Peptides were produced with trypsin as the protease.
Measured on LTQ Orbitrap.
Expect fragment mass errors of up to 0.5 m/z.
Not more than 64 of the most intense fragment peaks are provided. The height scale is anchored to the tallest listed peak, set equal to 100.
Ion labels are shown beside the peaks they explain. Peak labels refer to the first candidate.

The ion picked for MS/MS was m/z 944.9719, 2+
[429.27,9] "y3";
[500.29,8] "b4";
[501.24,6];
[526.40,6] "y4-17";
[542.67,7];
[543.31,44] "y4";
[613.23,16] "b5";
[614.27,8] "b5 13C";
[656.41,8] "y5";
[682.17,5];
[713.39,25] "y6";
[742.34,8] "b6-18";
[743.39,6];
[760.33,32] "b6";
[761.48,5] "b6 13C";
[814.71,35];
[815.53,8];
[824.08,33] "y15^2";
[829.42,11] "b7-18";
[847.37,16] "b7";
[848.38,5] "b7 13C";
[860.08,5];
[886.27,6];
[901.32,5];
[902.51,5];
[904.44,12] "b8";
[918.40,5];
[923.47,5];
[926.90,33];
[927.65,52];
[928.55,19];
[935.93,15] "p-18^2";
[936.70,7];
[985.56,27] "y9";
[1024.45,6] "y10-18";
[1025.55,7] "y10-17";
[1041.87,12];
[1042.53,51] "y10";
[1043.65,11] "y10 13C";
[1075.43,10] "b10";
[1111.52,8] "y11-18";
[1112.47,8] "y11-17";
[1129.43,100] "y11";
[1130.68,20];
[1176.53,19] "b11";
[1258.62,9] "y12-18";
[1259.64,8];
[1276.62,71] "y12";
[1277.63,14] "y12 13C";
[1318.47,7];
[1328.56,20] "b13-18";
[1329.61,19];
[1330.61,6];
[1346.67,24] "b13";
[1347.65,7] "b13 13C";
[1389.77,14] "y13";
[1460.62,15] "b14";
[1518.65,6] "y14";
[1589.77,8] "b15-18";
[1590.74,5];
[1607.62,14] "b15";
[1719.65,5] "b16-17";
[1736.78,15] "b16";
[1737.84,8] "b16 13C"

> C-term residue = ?
Lysine, symbol K.

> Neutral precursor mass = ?
Multiplying (m/z − 1.00728) by 2 gives a neutral mass of 1887.929 Da.

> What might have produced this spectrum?
LEQELFSGGNTGINFEK[+6.0201] (confidence 99%)

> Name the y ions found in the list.
y3, y4, y5, y6, y9, y10, y11, y12, y13, y14 and y15.

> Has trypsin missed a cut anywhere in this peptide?
Zero missed sites.

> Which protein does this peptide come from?
Putative ATP-dependent RNA helicase Pl10 (D1Pas1, P16381), residues 145 to 161 (not unique: other genes encoding it, 2).

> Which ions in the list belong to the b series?
b4, b5, b6, b7, b8, b10, b11, b13, b14, b15 and b16.